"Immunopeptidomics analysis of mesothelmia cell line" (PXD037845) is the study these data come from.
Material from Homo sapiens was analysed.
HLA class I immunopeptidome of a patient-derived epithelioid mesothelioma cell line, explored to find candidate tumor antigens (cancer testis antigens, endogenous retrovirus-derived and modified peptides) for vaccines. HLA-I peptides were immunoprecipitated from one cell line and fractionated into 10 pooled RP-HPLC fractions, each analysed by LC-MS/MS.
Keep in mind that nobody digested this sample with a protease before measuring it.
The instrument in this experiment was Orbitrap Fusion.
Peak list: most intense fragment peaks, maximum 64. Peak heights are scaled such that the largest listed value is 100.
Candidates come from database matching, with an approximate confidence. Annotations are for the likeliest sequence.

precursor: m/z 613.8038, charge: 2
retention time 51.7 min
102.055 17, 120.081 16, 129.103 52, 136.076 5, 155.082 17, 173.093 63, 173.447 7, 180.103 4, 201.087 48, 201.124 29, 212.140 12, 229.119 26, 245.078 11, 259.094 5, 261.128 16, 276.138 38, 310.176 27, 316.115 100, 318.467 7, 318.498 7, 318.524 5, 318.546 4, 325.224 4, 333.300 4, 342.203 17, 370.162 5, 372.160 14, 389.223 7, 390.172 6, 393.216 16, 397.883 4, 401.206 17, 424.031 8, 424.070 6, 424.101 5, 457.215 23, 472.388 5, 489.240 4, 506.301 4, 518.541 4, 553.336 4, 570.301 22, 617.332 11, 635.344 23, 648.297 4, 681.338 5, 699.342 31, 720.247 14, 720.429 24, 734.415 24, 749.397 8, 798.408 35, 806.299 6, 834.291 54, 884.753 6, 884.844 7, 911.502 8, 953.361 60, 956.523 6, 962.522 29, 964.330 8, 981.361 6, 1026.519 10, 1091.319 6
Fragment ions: 310.176 y2, 457.215 y3, 570.301 y4, 699.342 y5, 798.408 y6, 911.502 y7, 1026.519 y8, 201.087 b2, 316.115 b3, 393.216 y3-CH4SO, 506.301 y4-CH4SO, 635.344 y5-CH4SO, 681.338 y5-H2O, 734.415 y6-CH4SO, 962.522 y8-CH4SO, 173.093 a2, 342.203 internal-IVE, 372.160 internal-EIM[Oxidation]-H2O, 389.223 internal-IM[Oxidation]K, 390.172 internal-EIM[Oxidation], 489.240 internal-VEIM[Oxidation], 102.055 E immonium, 136.076 Y immonium
Peptide candidates:
1. AEDIVEIM[Oxidation]KY | 0.99
Modified residues: oxidation on M8; Chemical formula: C54H87N11O19S; Monoisotopic mass: 1225.5900 Da; Error: +2.4 ppm; Explained intensity: 50%; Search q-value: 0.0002; Neutral mass: 1225.593 Da